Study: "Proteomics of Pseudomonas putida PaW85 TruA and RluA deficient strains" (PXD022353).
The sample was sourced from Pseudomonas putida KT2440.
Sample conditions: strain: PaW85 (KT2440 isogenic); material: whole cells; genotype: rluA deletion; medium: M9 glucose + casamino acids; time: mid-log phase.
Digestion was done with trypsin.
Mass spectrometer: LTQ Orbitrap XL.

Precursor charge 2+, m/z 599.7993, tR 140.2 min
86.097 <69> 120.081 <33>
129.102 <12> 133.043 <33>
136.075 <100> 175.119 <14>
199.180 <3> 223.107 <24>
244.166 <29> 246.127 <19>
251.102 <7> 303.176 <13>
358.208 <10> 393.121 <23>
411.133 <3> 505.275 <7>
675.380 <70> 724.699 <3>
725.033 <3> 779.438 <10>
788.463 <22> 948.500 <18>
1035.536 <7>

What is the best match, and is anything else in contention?
1. YSC[Carbamidomethyl]IGLFNPK | firm

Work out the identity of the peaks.
imm(Y) (136.08), y(6) (675.38), imm(L/I) (86.10), imm(F) (120.08), imm(C(cam)) (133.04), y(2) (244.17), a(2) (223.11), b(3)-H2O (393.12), y(7) (788.46), y(8) (948.50), y(1)-H2O (129.10), y(3) (358.21), b(2) (251.10), y(4) (505.28), y(9) (1035.54), b(3) (411.13)

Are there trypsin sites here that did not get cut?
No site was missed.

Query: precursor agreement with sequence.
Error in ppm: -1.0 (calculated m/z 599.7999).

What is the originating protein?
RNA methyltransferase, TrmH family (PP_4585, Q88E81), residues 6 to 15.